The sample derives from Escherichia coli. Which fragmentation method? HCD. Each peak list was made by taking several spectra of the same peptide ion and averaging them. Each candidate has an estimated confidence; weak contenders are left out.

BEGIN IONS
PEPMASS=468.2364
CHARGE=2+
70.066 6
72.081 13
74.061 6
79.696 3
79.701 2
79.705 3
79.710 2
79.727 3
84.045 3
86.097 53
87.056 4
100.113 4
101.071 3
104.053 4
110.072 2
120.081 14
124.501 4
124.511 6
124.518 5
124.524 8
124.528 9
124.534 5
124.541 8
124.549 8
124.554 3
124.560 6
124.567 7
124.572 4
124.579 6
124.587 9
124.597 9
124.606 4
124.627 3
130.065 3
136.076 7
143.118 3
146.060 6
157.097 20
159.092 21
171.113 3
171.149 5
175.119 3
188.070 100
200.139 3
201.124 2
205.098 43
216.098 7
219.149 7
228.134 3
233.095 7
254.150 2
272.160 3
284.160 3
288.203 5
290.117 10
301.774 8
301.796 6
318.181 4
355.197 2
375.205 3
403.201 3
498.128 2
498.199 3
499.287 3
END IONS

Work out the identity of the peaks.
205.10 [y1 +W]; 318.18 [y2 +L]; 233.10 [b2 +TM]; 290.12 [b3 +G]; 403.20 [b4 +L]; 74.06 [a1]; 375.21 [a4]; 254.15 [int GLT-H2O]; 272.16 [int GLT]; 86.10 [Imm-L/I]; 87.06 [Imm-N]; 104.05 [Imm-M]; 159.09 [Imm-W]

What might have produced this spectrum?
#1 TMGLTNLW, high, 99%

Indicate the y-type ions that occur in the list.
y1 and y2.

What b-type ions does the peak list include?
b2, b3 and b4.

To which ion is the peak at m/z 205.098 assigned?
You are looking at y1 at m/z 205.098, which corresponds to the last residue (W), charge 1+.